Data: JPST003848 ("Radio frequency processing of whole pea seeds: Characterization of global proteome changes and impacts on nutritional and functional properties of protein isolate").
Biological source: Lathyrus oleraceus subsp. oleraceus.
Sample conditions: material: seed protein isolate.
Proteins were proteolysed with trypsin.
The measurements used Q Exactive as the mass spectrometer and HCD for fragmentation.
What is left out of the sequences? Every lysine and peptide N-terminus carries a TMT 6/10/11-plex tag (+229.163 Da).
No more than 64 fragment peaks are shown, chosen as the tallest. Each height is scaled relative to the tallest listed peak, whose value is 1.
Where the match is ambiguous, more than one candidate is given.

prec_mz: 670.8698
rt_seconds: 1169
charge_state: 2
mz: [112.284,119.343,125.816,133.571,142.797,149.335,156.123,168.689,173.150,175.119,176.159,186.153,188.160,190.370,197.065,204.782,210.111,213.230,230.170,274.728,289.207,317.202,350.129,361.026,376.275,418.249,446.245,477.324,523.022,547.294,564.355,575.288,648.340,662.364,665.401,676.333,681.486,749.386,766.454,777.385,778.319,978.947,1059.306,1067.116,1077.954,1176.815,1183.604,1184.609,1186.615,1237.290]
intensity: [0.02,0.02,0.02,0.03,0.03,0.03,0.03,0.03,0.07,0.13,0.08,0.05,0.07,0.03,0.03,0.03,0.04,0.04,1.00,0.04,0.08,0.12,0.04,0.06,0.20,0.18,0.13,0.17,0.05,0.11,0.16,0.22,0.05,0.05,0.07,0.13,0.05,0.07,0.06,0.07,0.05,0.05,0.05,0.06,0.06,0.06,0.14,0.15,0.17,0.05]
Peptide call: SEETTSTK
Assignment confidence: very high, 99%
Modified residues: only the fixed ones | Monoisotopic mass: 1339.7237 Da | Backbone bonds with an ion: 7 of 7 | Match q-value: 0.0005
Assignments: 376.28 -> y1; 477.32 -> y2; 564.36 -> y3; 665.40 -> y4; 766.45 -> y5; 317.20 -> b1; 446.25 -> b2; 575.29 -> b3; 676.33 -> b4; 777.39 -> b5; 289.21 -> a1; 418.25 -> a2; 547.29 -> a3; 648.34 -> a4; 749.39 -> a5; 662.36 -> precursor-NH3 2+; 230.17 -> whole tag